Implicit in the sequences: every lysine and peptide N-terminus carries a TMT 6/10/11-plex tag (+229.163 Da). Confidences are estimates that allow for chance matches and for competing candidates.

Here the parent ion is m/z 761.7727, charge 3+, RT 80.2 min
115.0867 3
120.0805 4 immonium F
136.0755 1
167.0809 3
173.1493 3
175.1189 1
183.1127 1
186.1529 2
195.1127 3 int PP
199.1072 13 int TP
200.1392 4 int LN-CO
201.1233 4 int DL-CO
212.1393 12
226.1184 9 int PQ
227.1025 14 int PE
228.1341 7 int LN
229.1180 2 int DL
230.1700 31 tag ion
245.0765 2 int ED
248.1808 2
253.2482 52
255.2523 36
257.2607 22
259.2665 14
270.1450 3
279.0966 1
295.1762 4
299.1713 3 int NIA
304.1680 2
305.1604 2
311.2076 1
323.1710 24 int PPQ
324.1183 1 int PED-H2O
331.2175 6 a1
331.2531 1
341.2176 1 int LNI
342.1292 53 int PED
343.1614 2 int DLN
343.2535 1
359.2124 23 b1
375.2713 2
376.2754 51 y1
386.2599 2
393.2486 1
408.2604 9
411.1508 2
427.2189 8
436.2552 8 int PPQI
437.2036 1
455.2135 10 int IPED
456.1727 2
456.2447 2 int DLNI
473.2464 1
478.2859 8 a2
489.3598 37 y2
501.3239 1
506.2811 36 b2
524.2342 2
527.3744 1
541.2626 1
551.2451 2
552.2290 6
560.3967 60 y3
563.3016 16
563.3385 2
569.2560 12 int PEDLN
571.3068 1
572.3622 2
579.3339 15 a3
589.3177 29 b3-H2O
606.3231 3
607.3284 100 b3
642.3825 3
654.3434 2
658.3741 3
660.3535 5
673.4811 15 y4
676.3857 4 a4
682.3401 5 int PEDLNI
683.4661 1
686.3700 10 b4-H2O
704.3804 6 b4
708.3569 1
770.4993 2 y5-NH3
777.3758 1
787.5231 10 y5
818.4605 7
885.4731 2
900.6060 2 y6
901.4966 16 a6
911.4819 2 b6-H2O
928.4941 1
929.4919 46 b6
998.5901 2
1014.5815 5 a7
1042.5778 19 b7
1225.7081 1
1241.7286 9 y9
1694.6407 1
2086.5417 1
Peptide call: EFTPPQIPEDLNIAIK
Confidence: 0.99
Calculated mass: 2282.2928 Da
Share of listed intensity explained: 73%
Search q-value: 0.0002
From protein: ATP citrate synthase (KIW84_014433, A0A9D5BMQ5)
Protein positions: 328-343
Taxon: Pisum sativum
Order not fixed by the main ion series: P5-Q6, P8-D10

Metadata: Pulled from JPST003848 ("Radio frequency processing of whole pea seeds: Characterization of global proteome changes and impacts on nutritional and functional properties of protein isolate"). Biological source: Lathyrus oleraceus subsp. oleraceus. The sample: material: seed protein isolate. Proteolysis: trypsin. Source instrument: Q Exactive.